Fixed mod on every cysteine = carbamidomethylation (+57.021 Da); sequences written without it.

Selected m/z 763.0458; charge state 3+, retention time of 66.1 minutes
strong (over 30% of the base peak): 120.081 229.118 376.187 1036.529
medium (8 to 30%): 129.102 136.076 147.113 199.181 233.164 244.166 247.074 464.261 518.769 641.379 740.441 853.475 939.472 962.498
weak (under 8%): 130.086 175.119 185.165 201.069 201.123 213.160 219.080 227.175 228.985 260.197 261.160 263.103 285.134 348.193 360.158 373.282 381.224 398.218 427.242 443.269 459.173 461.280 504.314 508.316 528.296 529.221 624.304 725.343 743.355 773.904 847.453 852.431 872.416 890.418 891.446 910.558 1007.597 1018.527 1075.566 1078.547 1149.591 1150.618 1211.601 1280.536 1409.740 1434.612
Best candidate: MDLFSFHEESGPGLVLFHPK (0.99)
Mods: none
Monoisotopic mass: 2286.1143 Da
Error: +0.5 ppm
Cleavages seen: 15 of 19
Order taken from the database: F4-S5, E8-G11
Annotated peaks: imm(F) 120.081 | y1-H2O 129.102 | y1-NH3 130.086 | y1 147.113 | a2 219.080 | y2 244.166 | b2 247.074 | internal LFS 348.193 | b3 360.158 | internal DLF 376.187 | y3 381.224 | internal LFH 398.218 | y9++ 504.314 | y4 528.296 | y5 641.379 | y6 740.441 | y14++ 773.904 | y15++ 847.453 | y8 910.558 | y9 1007.597 | y19++ 1078.547 | b11 1280.536 | y13 1409.740 | b13 1434.612

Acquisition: Recorded for this sample: organism: Metallosphaera javensis and Candidatus Micrarchaeota ARM-1; material: whole cells; treatment: co-culture with symbiont ARM-1. Protease: trypsin. Acquired on Orbitrap Exploris 480 with HCD.